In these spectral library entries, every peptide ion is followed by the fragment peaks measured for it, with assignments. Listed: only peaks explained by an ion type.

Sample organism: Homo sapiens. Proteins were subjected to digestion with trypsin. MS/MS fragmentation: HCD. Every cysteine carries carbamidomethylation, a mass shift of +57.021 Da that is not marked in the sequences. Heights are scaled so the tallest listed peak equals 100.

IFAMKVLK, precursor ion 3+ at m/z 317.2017
120.081,100 "imm F";
129.102,36 "y1-H2O";
130.086,15 "y1-NH3";
147.113,16 "y1";
175.090,5 "int AM-CO";
185.165,3 "int VL-CO";
191.118,26 "int FA-CO";
203.084,2 "int AM";
213.160,2 "int VL";
219.113,11 "int FA";
228.170,2 "int KV";
233.165,11 "a2";
242.186,5 "y2-H2O";
260.143,9 "int MK";
260.197,13 "y2";
261.161,4 "b2";
309.703,2 "y5++";
331.181,3 "int AMK";
332.195,2 "b3";
341.254,6 "y3-H2O";
345.223,7 "y6++";
350.152,1 "int FAM";
359.210,7 "int MKV";
359.264,14 "y3";
418.756,6 "y7++";
430.248,14 "int AMKV";
469.350,3 "y4-H2O";
472.295,8 "int MKVL";
478.247,2 "int FAMK";
487.360,14 "y4";
618.400,21 "y5";
689.439,18 "y6"
P(correct): 99%